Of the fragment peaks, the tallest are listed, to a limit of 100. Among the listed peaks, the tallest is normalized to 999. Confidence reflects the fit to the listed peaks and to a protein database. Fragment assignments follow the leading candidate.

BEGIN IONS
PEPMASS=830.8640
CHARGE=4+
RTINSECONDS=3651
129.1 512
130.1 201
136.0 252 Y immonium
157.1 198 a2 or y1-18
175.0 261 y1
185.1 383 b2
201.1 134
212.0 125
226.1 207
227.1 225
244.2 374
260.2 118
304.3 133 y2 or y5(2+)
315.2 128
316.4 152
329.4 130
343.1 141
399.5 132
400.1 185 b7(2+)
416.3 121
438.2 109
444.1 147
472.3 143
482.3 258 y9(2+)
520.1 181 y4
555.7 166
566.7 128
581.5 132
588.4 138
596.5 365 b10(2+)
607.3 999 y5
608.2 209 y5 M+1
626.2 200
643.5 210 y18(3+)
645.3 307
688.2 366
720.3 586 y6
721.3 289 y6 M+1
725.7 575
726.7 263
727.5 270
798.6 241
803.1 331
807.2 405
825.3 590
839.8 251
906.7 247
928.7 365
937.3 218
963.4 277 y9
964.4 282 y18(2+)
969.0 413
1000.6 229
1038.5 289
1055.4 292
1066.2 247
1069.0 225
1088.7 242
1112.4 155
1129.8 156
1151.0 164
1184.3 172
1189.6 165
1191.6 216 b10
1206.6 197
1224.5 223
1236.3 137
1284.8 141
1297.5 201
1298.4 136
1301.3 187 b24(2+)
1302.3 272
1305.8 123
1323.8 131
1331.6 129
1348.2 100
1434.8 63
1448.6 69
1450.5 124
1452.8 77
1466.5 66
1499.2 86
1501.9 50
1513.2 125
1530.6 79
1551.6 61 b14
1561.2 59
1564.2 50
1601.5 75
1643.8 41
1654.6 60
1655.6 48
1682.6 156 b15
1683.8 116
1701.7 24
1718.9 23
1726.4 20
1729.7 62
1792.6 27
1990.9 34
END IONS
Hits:
- LAEQAERYDDMAASMKDVTECGGELSSEER (99%)
Formula: C133H214N38O55S3 | Precursor error: -0.3 ppm | Protein match: Tyrosine 3-monooxygenase/tryptophan 5-monooxygenase activation protein theta S homeolog (ywhaq.S, Q7ZXH6) | Order not fixed by the main ion series: L1-A2, E3-R7, Y8-D10, M11-A12, A13-S14, K16-C21, G22-E24, S27-E29

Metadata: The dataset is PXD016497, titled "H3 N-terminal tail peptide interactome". In terms of species, the sample is from Xenopus laevis. Enzyme: trypsin. Mass spectrometer Orbitrap Fusion, fragmentation HCD. MS2 resolution: low (0.5 m/z tolerance).